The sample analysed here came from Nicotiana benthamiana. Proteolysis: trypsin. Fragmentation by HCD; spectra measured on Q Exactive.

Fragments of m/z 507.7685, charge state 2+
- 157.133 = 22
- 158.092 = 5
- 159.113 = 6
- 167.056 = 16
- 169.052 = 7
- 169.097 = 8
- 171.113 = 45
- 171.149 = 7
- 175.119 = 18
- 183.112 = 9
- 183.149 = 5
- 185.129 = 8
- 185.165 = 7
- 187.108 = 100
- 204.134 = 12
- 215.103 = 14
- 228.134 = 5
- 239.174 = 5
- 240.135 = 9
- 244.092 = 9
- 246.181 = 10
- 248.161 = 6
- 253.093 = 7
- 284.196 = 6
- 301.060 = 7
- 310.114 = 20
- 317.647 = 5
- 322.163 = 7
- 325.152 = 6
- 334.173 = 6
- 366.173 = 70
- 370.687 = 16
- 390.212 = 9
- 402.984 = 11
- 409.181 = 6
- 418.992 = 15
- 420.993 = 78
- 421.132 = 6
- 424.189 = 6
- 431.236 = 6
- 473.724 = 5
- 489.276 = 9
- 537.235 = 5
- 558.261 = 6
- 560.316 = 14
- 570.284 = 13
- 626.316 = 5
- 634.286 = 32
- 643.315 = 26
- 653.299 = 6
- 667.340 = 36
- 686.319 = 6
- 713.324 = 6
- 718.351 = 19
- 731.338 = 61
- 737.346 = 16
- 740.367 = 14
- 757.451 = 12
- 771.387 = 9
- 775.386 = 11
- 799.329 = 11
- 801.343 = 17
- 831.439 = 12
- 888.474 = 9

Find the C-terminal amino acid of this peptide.
Lysine [K].

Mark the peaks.
- y2-NH3, 187.108
- y7^2+, 366.173
- y7, 731.338
- b2, 171.113
- y7-CH4SO, 667.340
- y6, 634.286
- y6-CH4SO, 570.284
- y2, 204.134
- y7-CH4SO^2+, 334.173
- y7-H2O, 713.324
- b3, 284.196
- y6^2+, 317.647
- y5, 537.235

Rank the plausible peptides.
* VALPPDAM[Oxidation]GK | near certain

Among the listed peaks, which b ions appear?
b2 and b3.

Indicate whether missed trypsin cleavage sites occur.
None present.

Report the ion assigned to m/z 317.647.
Identity of m/z 317.647: y6^2+ - the last 6 residues (PDAMGK), charge 2+.

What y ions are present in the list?
y2, y5, y6 and y7.